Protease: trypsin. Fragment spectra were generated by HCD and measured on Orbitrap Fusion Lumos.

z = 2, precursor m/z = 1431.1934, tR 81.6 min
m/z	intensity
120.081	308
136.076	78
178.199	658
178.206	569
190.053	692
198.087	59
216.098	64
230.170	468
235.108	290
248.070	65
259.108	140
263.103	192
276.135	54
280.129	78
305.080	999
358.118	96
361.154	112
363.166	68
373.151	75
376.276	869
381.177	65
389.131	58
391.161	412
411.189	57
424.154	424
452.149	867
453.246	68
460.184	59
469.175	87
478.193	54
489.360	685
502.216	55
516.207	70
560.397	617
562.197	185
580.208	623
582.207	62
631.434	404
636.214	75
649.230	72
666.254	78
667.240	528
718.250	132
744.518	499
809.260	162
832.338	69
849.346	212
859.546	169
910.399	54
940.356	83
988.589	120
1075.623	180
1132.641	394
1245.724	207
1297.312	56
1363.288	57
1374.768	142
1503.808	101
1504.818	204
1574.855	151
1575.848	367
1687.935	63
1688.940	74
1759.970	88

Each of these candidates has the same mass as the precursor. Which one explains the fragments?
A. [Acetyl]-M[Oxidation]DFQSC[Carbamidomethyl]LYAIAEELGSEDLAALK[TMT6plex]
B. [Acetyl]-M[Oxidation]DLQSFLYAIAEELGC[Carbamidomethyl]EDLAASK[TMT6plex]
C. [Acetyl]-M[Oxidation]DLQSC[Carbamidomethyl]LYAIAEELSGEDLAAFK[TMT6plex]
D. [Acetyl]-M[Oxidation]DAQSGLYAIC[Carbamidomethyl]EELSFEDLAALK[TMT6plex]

Candidate A: [Acetyl]-M[Oxidation]DFQSC[Carbamidomethyl]LYAIAEELGSEDLAALK[TMT6plex]. Count the b and y ions that match: 20 for A, 3 for B, 3 for C and 9 for D.

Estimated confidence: 0.99
Ions assigned:
- y1, 376.276
- y2, 489.360
- y3, 560.397
- y4, 631.434
- y5, 744.518
- y6, 859.546
- y7, 988.589
- y8, 1075.623
- y9, 1132.641
- y10, 1245.724
- y11, 1374.768
- y12, 1503.808
- y13, 1574.855
- y14, 1687.935
- b1, 190.053
- b2, 305.080
- b3, 452.149
- b4, 580.208
- b5, 667.240
- b7, 940.356
- b4-CH4SO, 516.207
- b4-H2O, 562.197
- b5-H2O, 649.230
- b6-H2O, 809.260
- a3, 424.154
- internal QS-H2O, 198.087
- internal QS, 216.098
- internal YA, 235.108
- internal SC[Carbamidomethyl], 248.070
- internal DF, 263.103
- internal FQ, 276.135
- internal SC[Carbamidomethyl]L, 361.154
- internal FQS, 363.166
- internal GSED, 389.131
- internal DFQ, 391.161
- internal DFQS, 478.193
- imm. F, 120.081
- imm. Y, 136.076
- intact tag, 230.170
- y14 isotope, 1688.940